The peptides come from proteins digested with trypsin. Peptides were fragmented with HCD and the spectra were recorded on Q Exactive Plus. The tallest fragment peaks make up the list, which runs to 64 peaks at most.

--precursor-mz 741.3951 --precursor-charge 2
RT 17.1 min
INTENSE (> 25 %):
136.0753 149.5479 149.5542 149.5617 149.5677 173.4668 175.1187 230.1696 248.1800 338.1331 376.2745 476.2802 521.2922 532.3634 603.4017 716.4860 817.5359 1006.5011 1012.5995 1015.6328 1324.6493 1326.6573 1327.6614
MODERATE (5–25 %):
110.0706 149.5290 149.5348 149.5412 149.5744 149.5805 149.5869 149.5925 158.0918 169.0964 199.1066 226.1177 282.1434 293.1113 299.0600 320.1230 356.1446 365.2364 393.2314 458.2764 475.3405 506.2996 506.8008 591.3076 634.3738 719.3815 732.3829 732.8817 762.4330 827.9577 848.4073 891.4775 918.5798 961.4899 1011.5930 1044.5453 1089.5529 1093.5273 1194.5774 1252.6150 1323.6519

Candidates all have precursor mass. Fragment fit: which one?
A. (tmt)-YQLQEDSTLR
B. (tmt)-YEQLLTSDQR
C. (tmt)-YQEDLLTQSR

A, which is (tmt)-YQLQEDSTLR.

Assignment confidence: 99%
Labelled peaks: 136.0753 immonium Y; 158.0918 y1-NH3; 175.1187 y1; 230.1696 intact tag; 365.2364 a1; 393.2314 b1; 458.2764 y4-H2O; 476.2802 y4; 521.2922 b2; 591.3076 y5; 634.3738 b3; 732.3829 prec-H2O(2+); 732.8817 prec-NH3(2+); 762.4330 b4; 848.4073 y7; 891.4775 b5; 961.4899 y8; 1006.5011 b6; 1089.5529 y9; 1093.5273 b7; 1194.5774 b8